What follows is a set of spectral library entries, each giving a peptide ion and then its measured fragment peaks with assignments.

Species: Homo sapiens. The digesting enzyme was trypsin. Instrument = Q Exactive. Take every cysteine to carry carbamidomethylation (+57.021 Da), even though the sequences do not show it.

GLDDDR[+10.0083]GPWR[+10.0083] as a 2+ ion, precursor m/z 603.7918
[86.096,510] "imm. L/I"
[88.039,47] "imm. D"
[90.094,26]
[110.071,38]
[120.095,162]
[122.085,62]
[122.097,90]
[129.102,24]
[130.065,38]
[136.076,35]
[137.116,34]
[138.106,25]
[143.118,999] "a2"
[155.081,22] "internal GP"
[159.092,50] "imm. W"
[167.104,143]
[167.116,33] "y1-H2O"
[171.113,247] "b2"
[175.072,36]
[178.053,30]
[184.125,33]
[185.127,681] "y1"
[203.066,46] "internal DD-CO"
[229.118,43] "internal LD"
[231.062,44] "internal DD"
[240.142,22]
[264.119,25]
[286.141,50] "b3"
[337.188,53]
[345.697,105]
[346.199,969] "y5++"
[395.199,34] "y6-NH3++"
[403.211,55]
[403.712,937] "y6++"
[450.240,26]
[452.222,26] "y7-H2O++"
[452.713,32] "y7-NH3++"
[461.225,472] "y7++"
[468.259,95] "y3"
[497.732,28]
[507.263,72]
[510.229,22] "y8-NH3++"
[518.740,58] "y8++"
[525.281,280] "y4"
[585.775,27]
[586.276,107]
[594.293,25]
[594.785,136] "prec-H2O++"
[622.298,39]
[628.351,23]
[640.310,29]
[673.367,60]
[682.300,42] "b6"
[709.333,25]
[737.312,41]
[739.320,49] "b7"
[788.390,66]
[903.423,76]
[973.437,36]
[994.456,92] "a9"
[1000.415,29]
[1018.451,195] "y8-H2O"
[1022.451,64] "b9"
[1040.462,33]
Estimated confidence: almost certain

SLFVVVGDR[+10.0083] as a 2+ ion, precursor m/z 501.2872
[70.065,139]
[72.081,262] "imm. V"
[74.060,47]
[75.076,49]
[84.044,94]
[84.081,33]
[85.011,37]
[86.096,818] "imm. L/I"
[87.055,78]
[90.095,29]
[92.017,52]
[101.071,49]
[102.055,41]
[110.071,116]
[120.081,956] "imm. F"
[120.094,54]
[122.085,38]
[125.620,25]
[127.087,36]
[128.107,42]
[129.102,55]
[130.065,35]
[136.076,325]
[137.117,39]
[159.092,59]
[167.104,57]
[170.061,56]
[171.149,43] "internal VV-CO"
[173.129,999] "a2"
[178.053,47]
[185.127,320] "y1"
[185.165,144]
[199.145,52] "internal VV"
[201.123,414] "b2"
[203.140,52]
[210.026,27]
[213.160,103]
[213.306,25]
[219.150,251] "internal FV-CO"
[235.107,30]
[247.108,25]
[247.144,166] "internal FV"
[249.161,65]
[261.159,26] "internal LF"
[264.110,27]
[264.156,32]
[282.180,26]
[286.174,29]
[303.171,75]
[339.154,47]
[346.214,50] "internal FVV"
[348.192,133] "b3"
[357.176,159] "y3"
[361.185,31]
[438.218,34]
[447.259,28] "b4"
[452.286,29]
[456.245,206] "y4"
[457.241,34]
[555.234,37]
[555.313,445] "y5"
[624.867,26]
[654.379,208] "y6"
[801.456,118] "y7"
Estimated confidence: almost certain